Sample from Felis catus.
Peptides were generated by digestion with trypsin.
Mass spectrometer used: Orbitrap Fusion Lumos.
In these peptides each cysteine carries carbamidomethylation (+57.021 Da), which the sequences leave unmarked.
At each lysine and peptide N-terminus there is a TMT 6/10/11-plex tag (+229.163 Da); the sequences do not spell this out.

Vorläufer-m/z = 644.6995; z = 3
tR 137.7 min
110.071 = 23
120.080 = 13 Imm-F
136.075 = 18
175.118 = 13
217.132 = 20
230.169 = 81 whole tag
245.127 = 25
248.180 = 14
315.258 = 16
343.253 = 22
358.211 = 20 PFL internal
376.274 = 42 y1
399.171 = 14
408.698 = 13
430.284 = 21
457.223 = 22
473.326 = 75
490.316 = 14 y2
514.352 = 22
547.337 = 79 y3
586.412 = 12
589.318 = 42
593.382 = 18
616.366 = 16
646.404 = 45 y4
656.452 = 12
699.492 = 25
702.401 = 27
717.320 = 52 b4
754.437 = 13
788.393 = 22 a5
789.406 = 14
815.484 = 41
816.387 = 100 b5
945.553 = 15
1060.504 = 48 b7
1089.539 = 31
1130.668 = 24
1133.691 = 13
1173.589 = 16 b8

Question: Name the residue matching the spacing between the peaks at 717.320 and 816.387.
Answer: The spacing comes out at 99.067. That corresponds to valine (V), residue mass 99.068.

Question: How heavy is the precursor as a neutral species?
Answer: M = (m/z − 1.00728) × 3 = 1931.077 Da.

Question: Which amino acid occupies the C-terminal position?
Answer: Lysine, symbol K.

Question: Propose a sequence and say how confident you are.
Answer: EDENVPFLLVGNK
Probability: 99%
Other contenders: none found